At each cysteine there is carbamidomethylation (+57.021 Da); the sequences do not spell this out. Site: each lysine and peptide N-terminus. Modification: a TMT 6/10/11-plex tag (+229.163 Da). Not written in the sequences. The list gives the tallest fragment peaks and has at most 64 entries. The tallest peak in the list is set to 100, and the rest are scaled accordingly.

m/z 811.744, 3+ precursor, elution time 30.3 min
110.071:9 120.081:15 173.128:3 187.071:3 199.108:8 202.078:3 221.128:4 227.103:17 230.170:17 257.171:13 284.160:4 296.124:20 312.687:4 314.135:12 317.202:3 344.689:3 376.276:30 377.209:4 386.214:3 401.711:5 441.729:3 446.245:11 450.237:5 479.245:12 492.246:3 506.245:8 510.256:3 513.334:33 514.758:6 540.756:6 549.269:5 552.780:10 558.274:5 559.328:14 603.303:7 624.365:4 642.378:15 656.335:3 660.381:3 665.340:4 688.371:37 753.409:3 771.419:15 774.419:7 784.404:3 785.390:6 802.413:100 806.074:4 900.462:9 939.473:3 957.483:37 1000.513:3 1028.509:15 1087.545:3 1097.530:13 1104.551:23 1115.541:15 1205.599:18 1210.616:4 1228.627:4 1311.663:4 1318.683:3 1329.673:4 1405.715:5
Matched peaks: 376.276 -> y1 | 513.334 -> y2 | 257.171 -> y2²⁺ | 642.378 -> y3 | 771.419 -> y4 | 386.214 -> y4²⁺ | 900.462 -> y5 | 957.483 -> y6 | 479.245 -> y6²⁺ | 1104.551 -> y7 | 552.780 -> y7²⁺ | 1205.599 -> y8 | 603.303 -> y8²⁺ | 1318.683 -> y9 | 1405.715 -> y10 | 317.202 -> b1 | 446.245 -> b2 | 559.328 -> b3 | 688.371 -> b4 | 802.413 -> b5 | 1028.509 -> b7 | 1115.541 -> b8 | 1228.627 -> b9 | 1329.673 -> b10 | 624.365 -> y3-H2O | 312.687 -> y3-H2O²⁺ | 753.409 -> y4-H2O | 377.209 -> y4-H2O²⁺ | 441.729 -> y5-H2O²⁺ | 939.473 -> y6-H2O | 784.404 -> b5-H2O | 785.390 -> b5-NH3 | 1097.530 -> b8-H2O | 1210.616 -> b9-H2O | 1311.663 -> b10-H2O | 660.381 -> a4 | 774.419 -> a5 | 1000.513 -> a7 | 1087.545 -> a8 | 806.074 -> precursor-NH3³⁺ | 187.071 -> internal GE | 199.108 -> internal PE-CO | 227.103 -> internal PE | 296.124 -> internal PES-H2O | 314.135 -> internal PES | 110.071 -> immonium H | 120.081 -> immonium F | 230.170 -> tag ion
Candidate sequences:
- SELENPESLTFGEEEHK, probability 0.99
Residues whose order the peaks leave open: P6-E7

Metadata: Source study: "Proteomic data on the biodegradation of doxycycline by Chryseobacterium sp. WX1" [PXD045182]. Sampled organism(s): Chryseobacterium sp. P567. Recorded for this sample: strain: WX1; material: cells; time: 24 h; medium: doxycycline degradation medium. Proteolytic enzyme: trypsin. Acquisition details: instrument Orbitrap Exploris 480, fragmentation HCD.